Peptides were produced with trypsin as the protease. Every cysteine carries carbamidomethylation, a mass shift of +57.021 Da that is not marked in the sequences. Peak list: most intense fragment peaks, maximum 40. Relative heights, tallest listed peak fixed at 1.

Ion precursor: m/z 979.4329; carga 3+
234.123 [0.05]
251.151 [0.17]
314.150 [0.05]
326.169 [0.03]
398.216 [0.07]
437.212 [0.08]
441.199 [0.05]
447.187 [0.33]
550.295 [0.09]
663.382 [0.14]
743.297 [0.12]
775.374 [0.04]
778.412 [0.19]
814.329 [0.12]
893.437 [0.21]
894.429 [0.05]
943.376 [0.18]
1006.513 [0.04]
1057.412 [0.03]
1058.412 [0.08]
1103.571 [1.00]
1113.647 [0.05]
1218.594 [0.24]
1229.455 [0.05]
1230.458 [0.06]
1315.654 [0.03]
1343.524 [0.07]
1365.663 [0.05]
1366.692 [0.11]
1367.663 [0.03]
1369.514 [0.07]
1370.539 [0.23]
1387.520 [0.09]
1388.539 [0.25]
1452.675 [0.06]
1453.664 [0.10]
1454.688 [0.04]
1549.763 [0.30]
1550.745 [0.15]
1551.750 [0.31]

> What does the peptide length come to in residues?
It has 26 residues.

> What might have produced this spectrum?
LHFDDDAENGDGTPSFDPIDDILFDR, probability 0.99

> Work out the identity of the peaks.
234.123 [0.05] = ?
251.151 [0.17] = b2
314.150 [0.05] = ?
326.169 [0.03] = DPI internal
398.216 [0.07] = b3
437.212 [0.08] = y3
441.199 [0.05] = DPID internal
447.187 [0.33] = PSFD internal
550.295 [0.09] = y4
663.382 [0.14] = y5
743.297 [0.12] = b6
775.374 [0.04] = y13(2+)
778.412 [0.19] = y6
814.329 [0.12] = b7
893.437 [0.21] = y7
894.429 [0.05] = ?
943.376 [0.18] = b8
1006.513 [0.04] = y8
1057.412 [0.03] = b9
1058.412 [0.08] = ?
1103.571 [1.00] = y9
1113.647 [0.05] = ?
1218.594 [0.24] = y10
1229.455 [0.05] = b11
1230.458 [0.06] = b11+i
1315.654 [0.03] = ?
1343.524 [0.07] = ?
1365.663 [0.05] = y11
1366.692 [0.11] = ?
1367.663 [0.03] = ?
1369.514 [0.07] = b13-H2O
1370.539 [0.23] = b13-NH3
1387.520 [0.09] = b13
1388.539 [0.25] = ?
1452.675 [0.06] = y12
1453.664 [0.10] = ?
1454.688 [0.04] = ?
1549.763 [0.30] = y13
1550.745 [0.15] = ?
1551.750 [0.31] = ?